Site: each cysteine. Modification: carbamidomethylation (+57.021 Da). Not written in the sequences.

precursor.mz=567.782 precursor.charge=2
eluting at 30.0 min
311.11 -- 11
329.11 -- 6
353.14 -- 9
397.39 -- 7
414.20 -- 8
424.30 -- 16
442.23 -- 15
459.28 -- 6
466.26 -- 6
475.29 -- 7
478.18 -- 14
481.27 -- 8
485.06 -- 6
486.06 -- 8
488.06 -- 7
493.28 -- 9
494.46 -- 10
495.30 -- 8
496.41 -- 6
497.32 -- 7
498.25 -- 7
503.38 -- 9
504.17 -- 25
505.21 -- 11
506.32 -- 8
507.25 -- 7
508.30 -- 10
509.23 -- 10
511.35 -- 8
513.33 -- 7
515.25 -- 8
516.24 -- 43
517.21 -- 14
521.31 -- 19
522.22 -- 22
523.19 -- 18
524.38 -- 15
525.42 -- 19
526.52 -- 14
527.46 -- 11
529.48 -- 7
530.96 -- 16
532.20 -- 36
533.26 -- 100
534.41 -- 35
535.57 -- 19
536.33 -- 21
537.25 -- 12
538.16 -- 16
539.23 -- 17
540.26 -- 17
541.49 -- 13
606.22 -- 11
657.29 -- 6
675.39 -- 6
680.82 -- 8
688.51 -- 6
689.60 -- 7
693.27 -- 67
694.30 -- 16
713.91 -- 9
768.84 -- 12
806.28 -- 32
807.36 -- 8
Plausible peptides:
* GASIISQCNGK: 99%
Calculated mass: 1133.5499 Da
Matched intensity: 23%
Backbone bonds with an ion: 4 of 10
What each peak is:
  311.11 b_4-H2O+
  329.11 b_4+
  414.20 a_5+
  424.30 b_5-H2O+
  442.23 b_5+
  478.18 y_4+
  511.35 b_6-H2O+
  606.22 y_5+
  657.29 b_7+
  675.39 y_6-H2O+
  693.27 y_6+
  694.30 y_6+ isotope
  806.28 y_7+
  807.36 y_7+ isotope

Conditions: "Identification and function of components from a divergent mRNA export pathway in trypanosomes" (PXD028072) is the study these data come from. Sampled organism(s): Trypanosoma cruzi Dm28c. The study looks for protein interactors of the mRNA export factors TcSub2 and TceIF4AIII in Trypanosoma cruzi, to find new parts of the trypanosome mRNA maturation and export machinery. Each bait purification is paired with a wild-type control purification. Sample conditions: strain: Dm28c; genotype: wild type. Protein digestion was performed with trypsin. Source instrument: LTQ Orbitrap XL ETD. Fragments were measured at unit resolution, so match them within 0.5 m/z.